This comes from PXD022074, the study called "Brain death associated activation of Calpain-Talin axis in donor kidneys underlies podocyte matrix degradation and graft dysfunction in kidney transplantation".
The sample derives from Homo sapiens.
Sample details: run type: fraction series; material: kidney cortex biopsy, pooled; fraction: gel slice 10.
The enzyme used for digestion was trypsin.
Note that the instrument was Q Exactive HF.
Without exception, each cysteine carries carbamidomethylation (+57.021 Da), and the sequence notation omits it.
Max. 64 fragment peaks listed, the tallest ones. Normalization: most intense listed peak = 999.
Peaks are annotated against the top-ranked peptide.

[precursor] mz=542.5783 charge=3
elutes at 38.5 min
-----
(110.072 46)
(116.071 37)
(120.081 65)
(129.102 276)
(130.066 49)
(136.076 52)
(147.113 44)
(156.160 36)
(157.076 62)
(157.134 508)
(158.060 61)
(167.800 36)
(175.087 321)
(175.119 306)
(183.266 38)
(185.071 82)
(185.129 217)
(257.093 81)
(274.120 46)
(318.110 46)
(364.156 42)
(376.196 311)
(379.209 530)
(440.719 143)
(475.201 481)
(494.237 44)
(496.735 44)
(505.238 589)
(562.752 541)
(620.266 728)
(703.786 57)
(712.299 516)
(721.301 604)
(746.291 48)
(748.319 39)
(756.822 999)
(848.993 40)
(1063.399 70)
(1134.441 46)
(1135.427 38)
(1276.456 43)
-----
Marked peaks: 120.081 imm F, 157.134 a2+, 175.119 y1+, 185.129 b2+, 274.120 int(AW[+15.9949]), 318.110 int(W[+15.9949]D), 376.196 y6++, 379.209 y3+, 440.719 y7++, 494.237 y4+, 505.238 y8++, 562.752 y9++, 620.266 y10++, 712.299 y11-H2O++, 721.301 y11++, 756.822 y12++
Top hit: IAW[+15.9949]DDEETRDGFR, probable
Calculated mass: 1624.7118 Da
Mass error: +0.8 ppm
Backbone bonds with an ion: 10 of 12
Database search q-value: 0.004
Species: Homo sapiens
Measured neutral mass: 1624.713 Da
Residues the ladder does not order: T8-R9, G11-F12